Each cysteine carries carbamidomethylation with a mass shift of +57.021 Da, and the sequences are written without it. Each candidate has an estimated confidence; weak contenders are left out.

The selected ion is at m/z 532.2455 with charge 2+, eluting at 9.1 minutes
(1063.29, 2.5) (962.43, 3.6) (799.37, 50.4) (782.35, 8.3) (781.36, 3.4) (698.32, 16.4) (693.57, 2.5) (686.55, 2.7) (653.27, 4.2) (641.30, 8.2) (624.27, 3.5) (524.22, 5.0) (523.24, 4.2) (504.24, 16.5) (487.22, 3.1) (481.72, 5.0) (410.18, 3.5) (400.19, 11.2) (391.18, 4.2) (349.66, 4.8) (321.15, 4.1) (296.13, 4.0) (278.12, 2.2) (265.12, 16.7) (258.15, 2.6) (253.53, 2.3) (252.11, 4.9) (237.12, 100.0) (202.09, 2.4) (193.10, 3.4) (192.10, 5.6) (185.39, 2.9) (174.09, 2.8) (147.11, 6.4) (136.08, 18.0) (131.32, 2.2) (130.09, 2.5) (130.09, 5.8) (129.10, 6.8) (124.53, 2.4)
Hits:
1) TYTGHNNEK 99%
Modified residues: none
Formula: C44H66N14O17
Intensity explained: 88%
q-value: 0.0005
Organism: Trichoplusia ni
Observed mass: 1062.476 Da
Order not fixed by the main ion series: N6-E8
Fragment matches:
- 129.10: y1-18
- 130.09: y1-17
- 136.08: immonium Y
- 147.11: y1
- 237.12: a2
- 252.11: int. HN
- 258.15: y2-18
- 265.12: b2
- 278.12: int. TGH-18
- 296.13: int. TGH
- 321.15: y5^2
- 349.66: y6^2
- 391.18: y7-18^2
- 400.19: y7^2
- 410.18: int. TGHN
- 481.72: y8^2
- 487.22: y4-17
- 504.24: y4
- 523.24: prec-18^2
- 624.27: y5-17
- 641.30: y5
- 698.32: y6
- 781.36: y7-18
- 782.35: y7-17
- 799.37: y7
- 962.43: y8

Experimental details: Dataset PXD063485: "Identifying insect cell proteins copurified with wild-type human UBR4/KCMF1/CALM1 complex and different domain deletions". Sample organism: Trichoplusia ni. Sample conditions: strain: High Five cells; material: purified recombinant human UBR4/KCMF1/CALM1 complex with copurified insect proteins; extract: HisTrap affinity and size-exclusion purification. Proteins were cut into peptides with trypsin. These are HCD spectra acquired on Orbitrap Exploris 480.